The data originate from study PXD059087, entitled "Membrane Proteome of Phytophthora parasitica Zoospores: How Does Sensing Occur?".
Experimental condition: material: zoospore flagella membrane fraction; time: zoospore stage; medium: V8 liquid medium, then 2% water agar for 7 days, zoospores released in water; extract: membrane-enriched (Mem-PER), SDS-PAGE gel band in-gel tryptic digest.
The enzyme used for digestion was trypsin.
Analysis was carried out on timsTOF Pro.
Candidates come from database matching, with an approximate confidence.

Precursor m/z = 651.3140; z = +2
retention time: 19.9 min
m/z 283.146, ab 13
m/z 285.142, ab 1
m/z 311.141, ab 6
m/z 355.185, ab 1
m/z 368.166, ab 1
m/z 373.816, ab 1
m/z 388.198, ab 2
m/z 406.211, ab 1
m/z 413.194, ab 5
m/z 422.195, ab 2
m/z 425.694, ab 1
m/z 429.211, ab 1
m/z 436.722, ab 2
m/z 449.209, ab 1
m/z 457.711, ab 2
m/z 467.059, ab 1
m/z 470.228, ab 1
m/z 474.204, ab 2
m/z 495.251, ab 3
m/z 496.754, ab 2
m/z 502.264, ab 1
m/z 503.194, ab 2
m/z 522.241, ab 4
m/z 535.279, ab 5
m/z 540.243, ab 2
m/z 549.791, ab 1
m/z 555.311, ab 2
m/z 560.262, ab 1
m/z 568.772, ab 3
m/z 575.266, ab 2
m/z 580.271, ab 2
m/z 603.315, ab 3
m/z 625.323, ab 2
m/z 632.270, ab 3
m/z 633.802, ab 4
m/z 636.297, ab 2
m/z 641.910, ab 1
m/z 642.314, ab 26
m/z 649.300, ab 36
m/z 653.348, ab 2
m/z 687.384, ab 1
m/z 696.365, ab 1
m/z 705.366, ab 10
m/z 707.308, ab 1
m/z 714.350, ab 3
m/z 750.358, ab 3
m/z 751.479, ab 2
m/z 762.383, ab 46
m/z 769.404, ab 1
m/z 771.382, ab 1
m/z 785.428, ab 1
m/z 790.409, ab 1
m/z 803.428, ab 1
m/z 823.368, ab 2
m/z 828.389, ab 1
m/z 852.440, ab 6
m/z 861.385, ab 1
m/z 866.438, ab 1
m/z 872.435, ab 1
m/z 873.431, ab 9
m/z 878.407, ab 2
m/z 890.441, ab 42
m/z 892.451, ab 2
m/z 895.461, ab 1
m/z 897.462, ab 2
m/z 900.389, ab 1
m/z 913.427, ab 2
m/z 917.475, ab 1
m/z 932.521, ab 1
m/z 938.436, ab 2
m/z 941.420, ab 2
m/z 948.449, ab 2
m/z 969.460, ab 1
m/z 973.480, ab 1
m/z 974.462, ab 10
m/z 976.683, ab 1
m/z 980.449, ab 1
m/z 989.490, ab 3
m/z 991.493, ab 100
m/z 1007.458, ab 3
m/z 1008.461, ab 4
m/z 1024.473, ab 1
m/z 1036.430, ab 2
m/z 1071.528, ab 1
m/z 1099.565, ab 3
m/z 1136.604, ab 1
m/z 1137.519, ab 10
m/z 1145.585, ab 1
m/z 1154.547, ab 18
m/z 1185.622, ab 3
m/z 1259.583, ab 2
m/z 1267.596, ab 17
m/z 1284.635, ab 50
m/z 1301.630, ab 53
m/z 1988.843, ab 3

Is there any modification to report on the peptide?
No, none.

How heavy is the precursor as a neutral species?
By the relation M = (m/z − 1.00728) × 2, M is 1300.613 Da.

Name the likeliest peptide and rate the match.
1. FYTQLNEQMK, probability 0.99

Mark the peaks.
991.493 y8; 762.383 y6; 890.441 y7; 649.300 y5; 642.314 parent-H2O^2+; 1154.547 y9; 283.146 a2; 974.462 y8-NH3; 1137.519 b9-H2O; 311.141 b2; 522.241 b4-H2O; 568.772 y9-H2O^2+; 632.270 y5-NH3; 1007.458 b8-NH3; 750.358 b6-NH3; 540.243 b4; 878.407 b7-H2O; 436.722 y7-H2O^2+; 636.297 b5-NH3; 503.194 internal NEQM; 1024.473 b8; 406.211 y3; 973.480 y8-H2O; 872.435 y7-H2O

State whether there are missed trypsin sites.
It has none.